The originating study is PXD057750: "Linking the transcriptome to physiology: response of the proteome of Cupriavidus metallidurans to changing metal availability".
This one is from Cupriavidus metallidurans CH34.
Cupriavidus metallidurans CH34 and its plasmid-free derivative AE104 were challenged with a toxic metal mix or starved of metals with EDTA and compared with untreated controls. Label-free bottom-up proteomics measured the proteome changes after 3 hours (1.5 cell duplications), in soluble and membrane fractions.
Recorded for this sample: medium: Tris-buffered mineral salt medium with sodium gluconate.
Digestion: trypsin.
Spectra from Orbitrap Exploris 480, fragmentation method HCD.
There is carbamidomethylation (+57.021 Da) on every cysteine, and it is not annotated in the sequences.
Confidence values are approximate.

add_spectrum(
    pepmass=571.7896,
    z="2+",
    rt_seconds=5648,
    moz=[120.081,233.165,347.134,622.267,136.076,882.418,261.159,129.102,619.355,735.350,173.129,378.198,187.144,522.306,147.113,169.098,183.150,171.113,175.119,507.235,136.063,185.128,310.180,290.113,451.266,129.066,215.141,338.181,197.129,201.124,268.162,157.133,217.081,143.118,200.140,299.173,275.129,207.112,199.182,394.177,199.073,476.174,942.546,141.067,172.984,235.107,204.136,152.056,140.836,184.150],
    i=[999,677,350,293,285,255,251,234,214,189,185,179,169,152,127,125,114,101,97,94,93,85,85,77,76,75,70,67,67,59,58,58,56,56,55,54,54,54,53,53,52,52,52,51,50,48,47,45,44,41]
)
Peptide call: FLFLN(+0.98)ESGSK [98%]
Formula: C53H79N11O17; Theoretical neutral mass: 1141.5655 Da; Mass error: -0.8 ppm; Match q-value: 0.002; Source protein: Electron transfer flavoprotein-ubiquinone oxidoreductase (etfD, Q1LP94); Position in protein: 96-105; Protein's organism: Cupriavidus metallidurans
Assignments:
147.113,y1
378.198,y4
507.235,y5
622.267,y6
735.350,y7
882.418,y8
261.159,b2
129.102,y1-H2O
233.165,a2
199.073,ES-H2O internal
217.081,ES internal
120.081,imm(F)